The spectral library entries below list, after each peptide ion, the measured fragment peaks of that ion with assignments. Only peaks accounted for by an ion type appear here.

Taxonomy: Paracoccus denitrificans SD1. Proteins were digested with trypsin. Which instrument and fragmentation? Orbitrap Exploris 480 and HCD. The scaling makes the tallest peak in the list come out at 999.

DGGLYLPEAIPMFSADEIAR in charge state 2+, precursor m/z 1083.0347
175.12 [20] <y1>
227.10 [41] <int(PE)>
228.13 [42] <int(GGL)>
230.08 [116] <b3>
249.16 [21] <int(LY-CO)>
277.15 [22] <int(LY)>
298.14 [172] <int(PEA)>
315.17 [99] <a4>
325.15 [23] <b4-H2O>
343.16 [267] <b4>
359.24 [19] <y3>
391.20 [38] <int(GGLY)>
411.22 [192] <int(LPEA)>
478.23 [95] <a5>
488.21 [49] <b5-H2O>
488.28 [70] <y4>
506.22 [245] <b5>
591.31 [104] <a6>
601.30 [33] <b6-H2O>
603.31 [14] <y5>
619.31 [99] <b6>
761.38 [34] <y7>
773.88 [29] <y14++>
888.44 [14] <a9>
908.45 [23] <y8>
916.44 [52] <b9>
1001.53 [15] <a10>
1029.53 [22] <b10>
1039.49 [16] <y9>
1119.52 [17] <y10-NH3>
1136.54 [713] <y10>
1249.62 [93] <y11>
1320.66 [70] <y12>
1449.70 [34] <y13>
1528.74 [17] <y14-H2O>
1529.74 [22] <y14-NH3>
1546.76 [999] <y14>
1659.84 [80] <y15>
1822.90 [24] <y16>
Match probability: 0.99

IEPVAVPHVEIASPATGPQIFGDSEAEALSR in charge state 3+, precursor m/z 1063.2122
226.12 [171] <int(PQ)>
243.13 [114] <b2>
262.15 [65] <y2>
268.17 [83] <int(PVA)>
283.14 [81] <int(GPQ)>
327.17 [25] <int(ASPA)>
339.20 [56] <int(PQI)>
367.23 [87] <int(PVAV)>
375.23 [74] <y3>
384.19 [49] <int(TGPQ)>
446.27 [103] <y4>
510.29 [66] <b5>
552.28 [56] <int(PATGPQ)>
575.31 [62] <y5>
609.36 [67] <b6>
646.35 [93] <y6>
760.37 [243] <y14++>
775.39 [52] <y7>
788.88 [55] <y15++>
862.43 [202] <y8>
883.48 [58] <b18++>
923.46 [154] <y18++>
942.54 [64] <b9>
977.46 [133] <y9>
1034.47 [601] <y10>
1181.54 [999] <y11>
1184.65 [62] <b11>
1255.71 [85] <b12>
1290.14 [70] <y25++>
1294.63 [246] <y12>
1324.72 [67] <b13-H2O>
1342.73 [197] <b13>
1473.27 [49] <y29++>
1510.82 [128] <b15>
1519.74 [208] <y14>
1576.75 [157] <y15>
1611.87 [84] <b16>
1668.90 [150] <b17>
1677.80 [67] <y16>
1748.86 [43] <y17>
1845.91 [77] <y18>
Match probability: 0.99